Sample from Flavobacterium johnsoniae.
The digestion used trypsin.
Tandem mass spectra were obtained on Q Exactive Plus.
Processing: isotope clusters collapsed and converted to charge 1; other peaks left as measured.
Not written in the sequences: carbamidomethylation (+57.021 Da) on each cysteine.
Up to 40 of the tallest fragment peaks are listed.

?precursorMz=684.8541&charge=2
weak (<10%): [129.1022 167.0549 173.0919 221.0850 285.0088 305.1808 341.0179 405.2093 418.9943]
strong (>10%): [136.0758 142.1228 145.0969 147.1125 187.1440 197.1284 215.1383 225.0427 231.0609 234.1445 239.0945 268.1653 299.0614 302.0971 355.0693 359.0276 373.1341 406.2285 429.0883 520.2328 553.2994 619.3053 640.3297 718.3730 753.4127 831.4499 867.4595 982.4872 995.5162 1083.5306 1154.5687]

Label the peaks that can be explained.
y1-H2O (129.1022), internal-TA-CO (145.0969), y1 (147.1125), internal-TA (173.0919), a2 (187.1440), b2-H2O (197.1284), b2 (215.1383), y2 (234.1445), b3-H2O (268.1653), y3 (305.1808), y4 (406.2285), y5 (553.2994), y12-H2O^2 (619.3053), y6 (640.3297), y7 (753.4127), y8 (867.4595), y9 (982.4872), y10 (1083.5306), y11 (1154.5687)

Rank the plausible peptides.
LTATDNLSFTASK
Certainty: very high, 99%
Close rivals: none

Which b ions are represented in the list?
b2.

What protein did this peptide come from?
Glucosylceramidase (SAMN05444388_101372, A0A1M5GE51), residues 51 to 63.

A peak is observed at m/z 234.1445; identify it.
m/z 234.1445 is labelled y2, which refers to the last 2 residues (SK), charge 1+.

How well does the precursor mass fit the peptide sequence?
The m/z should be 684.8539 in theory, so the error is +0.3 ppm.